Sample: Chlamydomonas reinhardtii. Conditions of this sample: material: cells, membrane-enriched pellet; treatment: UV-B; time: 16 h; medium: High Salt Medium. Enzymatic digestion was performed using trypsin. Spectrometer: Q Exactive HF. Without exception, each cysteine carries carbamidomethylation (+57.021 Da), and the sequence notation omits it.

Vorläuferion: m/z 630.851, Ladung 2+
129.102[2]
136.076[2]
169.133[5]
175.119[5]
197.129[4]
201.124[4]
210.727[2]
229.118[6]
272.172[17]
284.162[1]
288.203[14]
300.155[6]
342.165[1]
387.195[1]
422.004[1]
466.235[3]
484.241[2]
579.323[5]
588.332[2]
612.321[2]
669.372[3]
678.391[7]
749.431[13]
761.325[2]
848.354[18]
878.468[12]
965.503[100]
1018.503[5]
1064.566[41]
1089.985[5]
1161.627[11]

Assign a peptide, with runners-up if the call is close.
{"VPVSEAVLYQR": "99%"}

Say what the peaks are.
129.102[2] ?
136.076[2] imm Y
169.133[5] a2
175.119[5] y1
197.129[4] b2
201.124[4] ?
210.727[2] ?
229.118[6] ?
272.172[17] ?
284.162[1] internal-PVS
288.203[14] ?
300.155[6] internal-EAV
342.165[1] ?
387.195[1] ?
422.004[1] ?
466.235[3] y3
484.241[2] internal-PVSEA
579.323[5] y4
588.332[2] ?
612.321[2] ?
669.372[3] ?
678.391[7] y5
749.431[13] y6
761.325[2] ?
848.354[18] ?
878.468[12] y7
965.503[100] y8
1018.503[5] ?
1064.566[41] y9
1089.985[5] ?
1161.627[11] y10

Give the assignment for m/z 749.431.
m/z 749.431, ion y6, the last 6 residues (AVLYQR), charge 1+.

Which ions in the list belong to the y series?
y1, y3, y4, y5, y6, y7, y8, y9 and y10.

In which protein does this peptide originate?
Signal peptide peptidase (CHLRE_14g617300v5, A0A2K3CXQ3), residues 532 to 542.

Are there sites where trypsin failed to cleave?
None.